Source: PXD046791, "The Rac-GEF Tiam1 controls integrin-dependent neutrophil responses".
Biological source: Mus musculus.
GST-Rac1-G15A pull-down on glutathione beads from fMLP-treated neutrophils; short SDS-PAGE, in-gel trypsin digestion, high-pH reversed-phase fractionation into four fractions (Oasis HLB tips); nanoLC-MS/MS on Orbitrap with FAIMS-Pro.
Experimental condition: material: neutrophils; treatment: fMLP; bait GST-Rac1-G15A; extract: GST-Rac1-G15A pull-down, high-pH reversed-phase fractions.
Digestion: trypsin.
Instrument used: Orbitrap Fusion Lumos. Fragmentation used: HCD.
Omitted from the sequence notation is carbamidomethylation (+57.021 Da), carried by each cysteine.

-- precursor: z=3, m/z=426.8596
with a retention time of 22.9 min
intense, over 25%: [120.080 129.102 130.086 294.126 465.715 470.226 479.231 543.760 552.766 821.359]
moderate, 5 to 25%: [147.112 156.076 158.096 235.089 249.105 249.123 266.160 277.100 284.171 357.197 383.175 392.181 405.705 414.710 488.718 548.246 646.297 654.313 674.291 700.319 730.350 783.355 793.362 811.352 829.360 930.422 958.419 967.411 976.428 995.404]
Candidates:
#1 (+43.01)-MFEDRLCHK: 0.90
Modifications: carbamylation on the N-terminus
Chemical formula: C53H83N17O16S2
Calculated mass: 1277.5645 Da
Peak identities: {"120.080": "F immonium", "129.102": "y1-H2O", "130.086": "y1-NH3", "147.112": "y1", "266.160": "y2-H2O", "284.171": "y2", "294.126": "a2", "357.197": "y5^2+", "405.705": "y6-H2O^2+", "414.710": "y6^2+", "470.226": "y7-H2O^2+", "479.231": "y7^2+", "543.760": "y8-H2O^2+", "548.246": "int. FEDR", "552.766": "y8^2+", "967.411": "a7", "995.404": "b7"}